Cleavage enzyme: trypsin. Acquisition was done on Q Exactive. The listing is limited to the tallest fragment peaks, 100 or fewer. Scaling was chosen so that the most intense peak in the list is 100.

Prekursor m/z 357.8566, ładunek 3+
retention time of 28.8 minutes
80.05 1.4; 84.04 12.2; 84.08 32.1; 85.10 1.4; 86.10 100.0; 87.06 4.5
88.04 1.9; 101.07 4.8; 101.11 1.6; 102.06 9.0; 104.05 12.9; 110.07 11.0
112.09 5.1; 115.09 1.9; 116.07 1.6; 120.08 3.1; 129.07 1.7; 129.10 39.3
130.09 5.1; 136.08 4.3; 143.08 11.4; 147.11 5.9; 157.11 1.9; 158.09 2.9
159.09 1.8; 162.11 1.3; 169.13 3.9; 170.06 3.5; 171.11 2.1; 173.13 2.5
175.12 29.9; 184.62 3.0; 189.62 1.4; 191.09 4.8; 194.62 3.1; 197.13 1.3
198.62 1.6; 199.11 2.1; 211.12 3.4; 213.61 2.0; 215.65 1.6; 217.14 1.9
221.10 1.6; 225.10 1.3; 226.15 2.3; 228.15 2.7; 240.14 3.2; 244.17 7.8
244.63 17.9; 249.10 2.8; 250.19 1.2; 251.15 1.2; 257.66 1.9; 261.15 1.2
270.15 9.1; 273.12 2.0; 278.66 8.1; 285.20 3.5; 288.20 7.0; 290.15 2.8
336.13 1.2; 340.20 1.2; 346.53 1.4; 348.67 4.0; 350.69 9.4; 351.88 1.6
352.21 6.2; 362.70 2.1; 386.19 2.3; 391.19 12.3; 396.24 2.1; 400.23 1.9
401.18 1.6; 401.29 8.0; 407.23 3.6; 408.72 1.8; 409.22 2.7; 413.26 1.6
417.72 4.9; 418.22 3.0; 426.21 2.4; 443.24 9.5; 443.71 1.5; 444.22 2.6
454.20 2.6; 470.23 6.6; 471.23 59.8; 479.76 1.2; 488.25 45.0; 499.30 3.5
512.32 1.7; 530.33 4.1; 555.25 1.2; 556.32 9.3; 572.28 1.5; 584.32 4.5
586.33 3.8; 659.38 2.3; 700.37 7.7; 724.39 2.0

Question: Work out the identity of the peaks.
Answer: 175.12 = y1 +R | 290.15 = y2 +D | 391.19 = y3 +T | 488.25 = y4 +P | 244.63 = y4^2 | 228.15 = b2 +AR | 471.23 = b4 +EN | 584.32 = b5 +I | 157.11 = y1-H2O | 158.09 = y1-NH3 | 273.12 = y2-NH3 | 470.23 = y4-H2O | 211.12 = b2-NH3 | 454.20 = b4-NH3 | 443.24 = a4 | 556.32 = a5 | 171.11 = int(PT-CO) | 199.11 = int(PT) | 84.04 = imm(E-H2O) | 86.10 = imm(L/I) | 87.06 = imm(N) | 88.04 = imm(D) | 102.06 = imm(E) | 112.09 = imm(R-NH3)

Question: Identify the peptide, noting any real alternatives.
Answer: ARENIPTDR - 99%